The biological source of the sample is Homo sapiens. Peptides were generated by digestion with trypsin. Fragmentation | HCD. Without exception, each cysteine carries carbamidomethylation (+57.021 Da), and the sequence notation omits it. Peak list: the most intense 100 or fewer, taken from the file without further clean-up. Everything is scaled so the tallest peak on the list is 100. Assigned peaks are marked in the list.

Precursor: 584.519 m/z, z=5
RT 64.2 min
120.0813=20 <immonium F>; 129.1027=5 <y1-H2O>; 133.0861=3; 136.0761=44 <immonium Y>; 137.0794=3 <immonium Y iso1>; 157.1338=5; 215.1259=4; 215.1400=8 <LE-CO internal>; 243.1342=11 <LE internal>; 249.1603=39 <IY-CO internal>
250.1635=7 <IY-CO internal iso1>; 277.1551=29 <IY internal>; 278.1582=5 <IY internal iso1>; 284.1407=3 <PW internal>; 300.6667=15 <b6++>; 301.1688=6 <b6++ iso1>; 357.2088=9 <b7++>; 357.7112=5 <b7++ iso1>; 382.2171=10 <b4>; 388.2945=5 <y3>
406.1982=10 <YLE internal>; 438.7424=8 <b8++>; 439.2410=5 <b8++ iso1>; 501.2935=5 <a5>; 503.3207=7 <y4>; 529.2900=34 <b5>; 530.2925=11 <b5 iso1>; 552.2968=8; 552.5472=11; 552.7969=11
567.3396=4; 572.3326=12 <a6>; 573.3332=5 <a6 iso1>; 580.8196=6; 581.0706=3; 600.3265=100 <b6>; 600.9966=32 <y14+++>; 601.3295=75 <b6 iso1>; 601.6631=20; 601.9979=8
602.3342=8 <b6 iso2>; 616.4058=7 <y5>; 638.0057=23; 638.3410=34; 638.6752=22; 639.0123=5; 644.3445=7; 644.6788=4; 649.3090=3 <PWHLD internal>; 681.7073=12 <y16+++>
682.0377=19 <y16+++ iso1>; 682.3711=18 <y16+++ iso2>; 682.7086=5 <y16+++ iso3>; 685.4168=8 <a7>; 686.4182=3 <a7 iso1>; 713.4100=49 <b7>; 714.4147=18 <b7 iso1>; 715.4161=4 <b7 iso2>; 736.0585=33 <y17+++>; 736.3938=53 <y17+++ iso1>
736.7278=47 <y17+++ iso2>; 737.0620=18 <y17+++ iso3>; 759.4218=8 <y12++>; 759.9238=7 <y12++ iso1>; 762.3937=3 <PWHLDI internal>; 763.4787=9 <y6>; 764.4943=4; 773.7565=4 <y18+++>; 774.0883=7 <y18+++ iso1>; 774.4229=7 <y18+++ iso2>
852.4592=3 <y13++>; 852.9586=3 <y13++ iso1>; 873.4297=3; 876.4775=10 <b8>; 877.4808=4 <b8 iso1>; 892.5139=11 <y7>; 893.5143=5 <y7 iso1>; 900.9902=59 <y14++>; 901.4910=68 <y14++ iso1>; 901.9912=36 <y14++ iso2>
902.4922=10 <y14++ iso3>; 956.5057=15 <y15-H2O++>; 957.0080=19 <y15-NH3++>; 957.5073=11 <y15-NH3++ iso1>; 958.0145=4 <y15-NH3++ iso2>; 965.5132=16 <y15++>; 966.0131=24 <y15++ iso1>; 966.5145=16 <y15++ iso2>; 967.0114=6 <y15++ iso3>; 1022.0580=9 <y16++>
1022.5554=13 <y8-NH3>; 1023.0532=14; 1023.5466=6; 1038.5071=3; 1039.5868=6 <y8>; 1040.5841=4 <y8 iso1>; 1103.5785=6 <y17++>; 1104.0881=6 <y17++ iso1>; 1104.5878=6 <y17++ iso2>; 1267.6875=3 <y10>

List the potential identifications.
RPGAFAIYLEPWHLDIFEFLDLKK
Confidence: very high, 99%

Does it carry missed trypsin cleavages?
1 in total, after K23.

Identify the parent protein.
Ribonucleoside-diphosphate reductase large subunit (RRM1, P23921), residues 293 to 316.